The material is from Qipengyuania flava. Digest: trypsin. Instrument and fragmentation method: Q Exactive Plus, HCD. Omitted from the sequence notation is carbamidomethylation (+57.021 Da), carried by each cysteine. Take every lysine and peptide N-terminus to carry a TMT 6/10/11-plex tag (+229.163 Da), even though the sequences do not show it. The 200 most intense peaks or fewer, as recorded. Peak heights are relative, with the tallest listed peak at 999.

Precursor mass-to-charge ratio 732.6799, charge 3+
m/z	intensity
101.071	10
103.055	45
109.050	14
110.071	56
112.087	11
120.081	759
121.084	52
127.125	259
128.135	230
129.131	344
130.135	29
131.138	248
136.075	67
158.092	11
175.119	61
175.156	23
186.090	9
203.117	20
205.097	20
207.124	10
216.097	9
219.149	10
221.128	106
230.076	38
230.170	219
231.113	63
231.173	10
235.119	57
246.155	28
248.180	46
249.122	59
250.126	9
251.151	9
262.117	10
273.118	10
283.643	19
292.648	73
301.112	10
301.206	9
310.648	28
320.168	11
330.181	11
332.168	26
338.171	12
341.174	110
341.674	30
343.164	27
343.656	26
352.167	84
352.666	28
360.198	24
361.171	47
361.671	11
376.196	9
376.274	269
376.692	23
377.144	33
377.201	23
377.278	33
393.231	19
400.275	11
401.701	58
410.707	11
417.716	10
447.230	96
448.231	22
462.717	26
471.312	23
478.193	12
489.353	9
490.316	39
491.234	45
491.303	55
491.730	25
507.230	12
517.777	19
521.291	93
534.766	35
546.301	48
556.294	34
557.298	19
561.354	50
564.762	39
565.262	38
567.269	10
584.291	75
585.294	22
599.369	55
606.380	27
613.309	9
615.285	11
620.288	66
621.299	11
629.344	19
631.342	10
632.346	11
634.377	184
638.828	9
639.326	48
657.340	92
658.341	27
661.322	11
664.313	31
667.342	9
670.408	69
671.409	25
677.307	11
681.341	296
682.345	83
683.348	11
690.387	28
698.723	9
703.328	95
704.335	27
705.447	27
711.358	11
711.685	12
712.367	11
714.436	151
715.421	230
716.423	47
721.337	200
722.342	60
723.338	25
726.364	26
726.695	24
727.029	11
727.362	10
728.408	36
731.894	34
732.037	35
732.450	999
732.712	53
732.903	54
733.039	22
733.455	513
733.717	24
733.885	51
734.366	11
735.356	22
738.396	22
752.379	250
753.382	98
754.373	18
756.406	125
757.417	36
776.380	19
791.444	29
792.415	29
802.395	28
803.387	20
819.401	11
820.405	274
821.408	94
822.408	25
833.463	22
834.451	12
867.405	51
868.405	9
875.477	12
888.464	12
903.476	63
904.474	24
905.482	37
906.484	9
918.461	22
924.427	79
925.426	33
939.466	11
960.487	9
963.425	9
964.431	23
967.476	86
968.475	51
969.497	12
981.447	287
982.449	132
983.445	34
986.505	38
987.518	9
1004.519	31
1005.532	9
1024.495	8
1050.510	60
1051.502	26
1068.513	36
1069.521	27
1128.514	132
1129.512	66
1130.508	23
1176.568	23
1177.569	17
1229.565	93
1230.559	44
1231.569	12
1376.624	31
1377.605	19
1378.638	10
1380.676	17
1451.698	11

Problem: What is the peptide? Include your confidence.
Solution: M[Oxidation]NETVFTFGGDAPHSNAR
Est. probability: 0.99
Close rivals: none found

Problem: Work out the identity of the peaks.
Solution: 120.081 [immonium F]; 129.131 [reporter ion]; 681.341 [y(6)]; 981.447 [y(10)]; 820.405 [b(5)]; 127.125 [reporter ion]; 752.379 [y(7)]; 131.138 [reporter ion]; 128.135 [reporter ion]; 230.170 [whole tag]; 721.337 [b(4)]; 982.449 [y(10) M+1]; 1128.514 [y(11)]; 756.406 [b(5)-CH4SO]; 341.174 [y(6)^2]; 221.128 [int. FT-CO]; 753.382 [y(7) M+1]; 447.230 [y(4)]; 703.328 [b(4)-H2O]; 821.408 [b(5) M+1]; 1229.565 [y(12)]; 657.340 [b(4)-CH4SO]; 967.476 [b(6)]; 682.345 [y(6) M+1]; 924.427 [y(9)]; 584.291 [y(5)]; 292.648 [y(5)^2]; 620.288 [b(3)]; 1129.512 [y(11) M+1]; 231.113 [int. FT-H2O]; 903.476 [b(6)-CH4SO]; 175.119 [y(1)]; 1050.510 [b(7)-H2O]; 722.342 [b(4) M+1]; 249.122 [int. FT]; 235.119 [int. PH]; 110.071 [immonium H]; 121.084 [immonium F M+1]; 968.475 [b(6) M+1]; 867.405 [y(8)]; 1230.559 [y(12) M+1]; 564.762 [y(11)^2]; 565.262 [y(11)^2 M+1]; 230.076 [int. GGD]; 1068.513 [b(7)]; 983.445 [y(10) M+2]; 556.294 [b(3)-CH4SO]; 925.426 [y(9) M+1]; 377.144 [int. FGGD]; 664.313 [y(6)-NH3]; 1376.624 [y(13)]; 1004.519 [b(7)-CH4SO]; 341.674 [y(6)^2 M+1]; 130.135 [reporter ion]; 792.415 [a(5)]; 246.155 [y(2)]; 802.395 [b(5)-H2O]; 704.335 [b(4)-H2O M+1]; 658.341 [b(4)-CH4SO M+1]; 1069.521 [b(7) M+1]; 332.168 [y(6)-H2O^2]; 462.717 [y(9)^2]; 822.408 [b(5) M+2]; 360.198 [y(3)]; 904.474 [b(6)-CH4SO M+1]; 1130.508 [y(11) M+2]; 376.692 [y(7)^2]; 377.201 [b(1)]; 585.294 [y(5) M+1]; 448.231 [y(4) M+1]; 735.356 [y(7)-NH3]; 205.097 [int. FG]; 557.298 [b(3)-CH4SO M+1]; 283.643 [y(5)-H2O^2]; 507.230 [int. PHSNA]; 1231.569 [y(12) M+2]; 158.092 [y(1)-NH3]; 734.366 [y(7)-H2O]; 683.348 [y(6) M+2]; 1451.698 [b(12)-CH4SO]; 615.285 [y(12)^2]; 112.087 [immonium R-NH3]; 262.117 [int. FGG]; 301.112 [int. GGDA]; 207.124 [int. PH-CO]; 273.118 [int. SNA]; 231.173 [whole tag M+1]; 868.405 [y(8) M+1]; 250.126 [int. FT M+1]
Likely interfering peptide: RDFGELSNQGTVDGLGSGR [z=3] - 376.196 [y(4)]; 546.301 [y(6)]; 661.322 [y(7)]; 918.461 [y(10)]